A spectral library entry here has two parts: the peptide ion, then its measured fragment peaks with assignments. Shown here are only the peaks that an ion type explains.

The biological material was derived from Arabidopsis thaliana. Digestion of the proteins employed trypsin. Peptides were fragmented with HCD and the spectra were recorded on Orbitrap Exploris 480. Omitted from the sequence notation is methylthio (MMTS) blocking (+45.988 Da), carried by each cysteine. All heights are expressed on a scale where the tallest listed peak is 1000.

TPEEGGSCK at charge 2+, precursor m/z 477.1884
129.103 / 179 y1-H2O
130.087 / 121 y1-NH3
147.113 / 198 y1
171.113 / 282 a2
181.098 / 47 b2-H2O
199.108 / 301 b2
227.103 / 224 internal-PE
278.101 / 25 y2-H2O
296.111 / 89 y2
310.141 / 45 b3-H2O
328.151 / 65 b3
331.127 / 17 internal-EGGS
356.146 / 67 internal-PEE
383.143 / 70 y3
417.660 / 87 y8-H2O++
426.666 / 1000 y8++
440.166 / 42 y4
468.185 / 40 precursor-H2O++
479.173 / 20 y5-H2O
497.186 / 299 y5
553.225 / 17 b6-H2O
557.221 / 24 internal-PEEGGS
608.217 / 139 y6-H2O
626.229 / 457 y6
737.262 / 172 y7-H2O
755.271 / 637 y7
834.313 / 22 y8-H2O
852.325 / 227 y8
Estimated probability: 99%